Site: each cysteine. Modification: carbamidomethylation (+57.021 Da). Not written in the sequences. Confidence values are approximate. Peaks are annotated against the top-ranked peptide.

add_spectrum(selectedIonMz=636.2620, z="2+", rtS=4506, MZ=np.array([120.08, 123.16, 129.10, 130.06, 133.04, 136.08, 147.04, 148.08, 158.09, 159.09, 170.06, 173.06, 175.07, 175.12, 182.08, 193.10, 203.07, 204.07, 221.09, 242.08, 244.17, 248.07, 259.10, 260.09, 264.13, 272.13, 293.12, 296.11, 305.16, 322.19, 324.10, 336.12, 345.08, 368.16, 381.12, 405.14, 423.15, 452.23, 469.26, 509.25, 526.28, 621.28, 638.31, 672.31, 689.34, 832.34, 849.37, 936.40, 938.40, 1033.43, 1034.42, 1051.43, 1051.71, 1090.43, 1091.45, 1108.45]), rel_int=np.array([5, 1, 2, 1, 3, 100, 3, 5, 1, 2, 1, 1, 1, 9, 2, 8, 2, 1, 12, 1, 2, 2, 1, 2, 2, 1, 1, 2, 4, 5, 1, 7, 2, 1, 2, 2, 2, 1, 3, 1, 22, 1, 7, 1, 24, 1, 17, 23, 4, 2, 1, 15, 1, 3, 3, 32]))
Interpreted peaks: y1+ +R = 175.12; y2+ +F = 322.19; y3+ +F = 469.26; y4+ +G = 526.28; y5+ +Y = 689.34; y6+ +C = 849.37; y7+ +S = 936.40; y8+ +D = 1051.43; y9+ +G = 1108.45; b2+ +YG = 221.09; b3+ +D = 336.12; b4+ +S = 423.15; y1-NH3+ = 158.09; y2-NH3+ = 305.16; y3-NH3+ = 452.23; y4-NH3+ = 509.25; y5-NH3+ = 672.31; y6-NH3+ = 832.34; y9-H2O+ = 1090.43; b4-H2O+ = 405.14; a2+ = 193.10; int GD = 173.06; int DS-CO = 175.07; int DS = 203.07; int GDS-H2O = 242.08; int SC = 248.07; int GDS = 260.09; int CY-CO = 296.11; int CY = 324.10; int YGF = 368.16; int CYG = 381.12; imm(F) = 120.08; imm(C(cam)) = 133.04; imm(Y) = 136.08; y9-H2O+ isotope = 1091.45
Candidate: YGDSCYGFFR
Confidence in the match: 99%
Runners-up: none in contention
PTMs: only the fixed ones
Molecular formula: C58H74N14O17S
Error: +1.4 ppm
Share of listed intensity explained: 88%
Backbone bonds with an ion: 9 of 9
Source protein: C-type lectin domain family 1 member B (CLEC1B, Q9P126)
Position in protein: 109-118
Neutral mass: 1270.509 Da
Termini: one end was not made by the enzyme
Residues whose order the peaks leave open: none

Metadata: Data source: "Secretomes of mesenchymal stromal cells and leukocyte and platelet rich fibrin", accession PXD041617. Sample source (organism): Homo sapiens. The sample: material: L-PRF conditioned medium; extract: conditioned medium, 3 kDa ultrafiltration. enzyme=trypsin. Acquisition details: instrument LTQ Orbitrap Elite, fragmentation HCD.